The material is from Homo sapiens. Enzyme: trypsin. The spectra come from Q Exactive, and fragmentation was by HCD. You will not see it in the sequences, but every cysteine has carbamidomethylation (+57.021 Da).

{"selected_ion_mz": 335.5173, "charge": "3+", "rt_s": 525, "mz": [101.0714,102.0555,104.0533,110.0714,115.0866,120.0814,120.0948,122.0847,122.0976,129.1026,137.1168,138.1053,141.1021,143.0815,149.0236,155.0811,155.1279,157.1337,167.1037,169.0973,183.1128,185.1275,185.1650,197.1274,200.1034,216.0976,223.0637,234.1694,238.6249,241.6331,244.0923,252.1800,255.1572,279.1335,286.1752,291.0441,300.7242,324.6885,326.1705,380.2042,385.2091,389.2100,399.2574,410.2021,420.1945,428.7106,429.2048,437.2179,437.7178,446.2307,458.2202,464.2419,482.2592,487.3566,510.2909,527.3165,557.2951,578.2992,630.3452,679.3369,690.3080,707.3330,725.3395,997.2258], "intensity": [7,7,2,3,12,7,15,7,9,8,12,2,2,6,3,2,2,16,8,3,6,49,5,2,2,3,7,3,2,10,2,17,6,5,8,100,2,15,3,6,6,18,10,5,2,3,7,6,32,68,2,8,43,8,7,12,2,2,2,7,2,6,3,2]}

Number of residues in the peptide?
Residues: 8.

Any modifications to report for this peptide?
Yes: a heavy SILAC label on R4 and a heavy SILAC label on R8.

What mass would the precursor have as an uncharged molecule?
Taking the proton mass 1.00728 off the m/z and then multiplying by 3 gives 1003.530 Da.

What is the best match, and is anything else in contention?
1) LNER[Label:13C(6)15N(4)]PAER[Label:13C(6)15N(4)] - 99%

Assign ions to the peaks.
102.0555	E immonium
141.1021	int(PA-CO)
169.0973	int(PA)
185.1275	y1
216.0976	int(NE-CO)
241.6331	y4^2
244.0923	int(NE)
324.6885	y5^2
380.2042	y6-H2O^2
385.2091	y3
389.2100	y6^2
410.2021	int(NER[Label:13C(6)15N(4)])
437.7178	y7-NH3^2
446.2307	y7^2
482.2592	y4

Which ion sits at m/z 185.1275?
At m/z 185.1275 the ion is y1, which denotes the last residue (R), charge 1+.

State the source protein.
RNA cytidine acetyltransferase (NAT10, Q9H0A0), residues 698 to 705.